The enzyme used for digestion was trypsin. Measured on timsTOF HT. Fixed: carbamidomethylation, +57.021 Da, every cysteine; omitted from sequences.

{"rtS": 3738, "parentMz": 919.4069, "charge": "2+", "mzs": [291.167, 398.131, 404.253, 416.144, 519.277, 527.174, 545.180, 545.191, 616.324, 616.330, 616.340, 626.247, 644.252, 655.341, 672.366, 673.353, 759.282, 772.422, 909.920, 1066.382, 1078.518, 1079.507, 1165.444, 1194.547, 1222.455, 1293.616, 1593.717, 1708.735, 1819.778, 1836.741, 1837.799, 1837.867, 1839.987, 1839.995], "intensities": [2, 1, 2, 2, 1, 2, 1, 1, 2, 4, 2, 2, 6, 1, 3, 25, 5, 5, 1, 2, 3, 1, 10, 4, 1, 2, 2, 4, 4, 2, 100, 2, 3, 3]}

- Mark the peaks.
  y3+	291.167
y4+	404.253
y5+	519.277
y6+	616.330
y7+	673.353
y8+	772.422
y10+	1079.507
y11+	1194.547
y12+	1293.616
b5+	416.144
b6+	545.180
b7+	644.252
b8+	759.282
b10+	1066.382
b11+	1165.444
b12+	1222.455
y7-H2O+	655.341
b5-H2O+	398.131
b6-H2O+	527.174
b7-H2O+	626.247
precursor+	1837.799

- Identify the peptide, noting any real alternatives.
  GADGDEVDCFVGPN(+0.98)LGSK
Probability: 99%